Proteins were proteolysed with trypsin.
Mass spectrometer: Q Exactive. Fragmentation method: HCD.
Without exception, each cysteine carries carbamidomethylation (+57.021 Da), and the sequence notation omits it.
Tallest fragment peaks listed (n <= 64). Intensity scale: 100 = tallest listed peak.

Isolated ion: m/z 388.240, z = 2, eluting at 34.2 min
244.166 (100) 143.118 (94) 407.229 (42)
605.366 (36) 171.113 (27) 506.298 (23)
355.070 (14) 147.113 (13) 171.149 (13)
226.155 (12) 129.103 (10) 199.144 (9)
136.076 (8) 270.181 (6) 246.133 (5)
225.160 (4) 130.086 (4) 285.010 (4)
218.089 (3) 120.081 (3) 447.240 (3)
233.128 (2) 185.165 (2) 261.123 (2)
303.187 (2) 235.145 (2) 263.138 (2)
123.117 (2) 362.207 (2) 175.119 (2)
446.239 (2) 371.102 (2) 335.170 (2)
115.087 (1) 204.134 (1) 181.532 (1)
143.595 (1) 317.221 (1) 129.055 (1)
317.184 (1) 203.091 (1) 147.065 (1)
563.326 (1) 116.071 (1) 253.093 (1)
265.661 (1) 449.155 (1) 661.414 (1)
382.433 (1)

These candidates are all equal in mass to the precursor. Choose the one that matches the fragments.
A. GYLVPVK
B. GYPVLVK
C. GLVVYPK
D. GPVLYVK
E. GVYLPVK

Option: C; peptide: GLVVYPK. The b and y ion matches total 1 for A, 1 for B, 8 for C, 1 for D and 1 for E.

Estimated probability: 98%
What each peak is: {"y1": 147.113, "y2": 244.166, "y3": 407.229, "y4": 506.298, "y5": 605.366, "y5++": 303.187, "b2": 171.113, "b3": 270.181, "y1-H2O": 129.103, "y1-NH3": 130.086, "y2-H2O": 226.155, "a2": 143.118, "int(VV-CO)": 171.149, "int(VV)": 199.144, "int(YP-CO)": 233.128, "int(VY-CO)": 235.145, "int(YP)": 261.123, "int(VY)": 263.138, "int(VVY)": 362.207, "imm Y": 136.076}